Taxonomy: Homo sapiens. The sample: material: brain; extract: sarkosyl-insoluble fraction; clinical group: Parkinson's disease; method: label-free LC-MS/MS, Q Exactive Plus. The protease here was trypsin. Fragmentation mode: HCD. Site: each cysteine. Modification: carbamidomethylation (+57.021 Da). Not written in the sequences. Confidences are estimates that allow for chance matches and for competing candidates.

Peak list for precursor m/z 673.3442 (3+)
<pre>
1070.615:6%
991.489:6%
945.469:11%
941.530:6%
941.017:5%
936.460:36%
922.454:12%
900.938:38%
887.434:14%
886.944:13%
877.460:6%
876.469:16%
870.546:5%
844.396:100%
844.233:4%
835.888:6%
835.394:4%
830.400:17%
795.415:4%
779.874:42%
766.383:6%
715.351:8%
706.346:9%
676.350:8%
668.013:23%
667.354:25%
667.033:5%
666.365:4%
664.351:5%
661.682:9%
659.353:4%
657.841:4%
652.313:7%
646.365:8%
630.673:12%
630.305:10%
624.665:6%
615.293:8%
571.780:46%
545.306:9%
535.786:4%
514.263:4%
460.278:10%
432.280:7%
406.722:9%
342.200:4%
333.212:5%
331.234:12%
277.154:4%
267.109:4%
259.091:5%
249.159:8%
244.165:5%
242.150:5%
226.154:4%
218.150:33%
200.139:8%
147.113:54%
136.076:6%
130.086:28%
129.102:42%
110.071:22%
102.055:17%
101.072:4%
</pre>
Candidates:
- RRQLEESQDSLSEELAK, 99%
Monoisotopic mass: 2017.0076 Da
Mass error: +1.6 ppm
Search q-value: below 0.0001
From protein: Kinesin heavy chain isoform 5C (KIF5C, O60282)
Position in protein: 654-670
Organism: Homo sapiens
Order taken from the database: R1-E5, S7-Q8
Interpreted peaks:
Imm-Q: 101.072
Imm-E: 102.055
y1-H2O: 129.102
y1-NH3: 130.086
y1: 147.113
y2-H2O: 200.139
y2: 218.150
int(QL): 242.150
int(EE): 259.091
y3: 331.234
b5^2: 342.200
b6^2: 406.722
y4: 460.278
b8^2: 514.263
b9^2: 571.780
b10^2: 615.293
b5-NH3: 666.365
y6: 676.350
b12-H2O^2: 706.346
b12^2: 715.351
b13^2: 779.874
b6-NH3: 795.415
b14-H2O^2: 835.394
b14-NH3^2: 835.888
b14^2: 844.396
y8: 876.469
b15^2: 900.938
y16-H2O^2: 922.454
b16^2: 936.460
y9: 991.489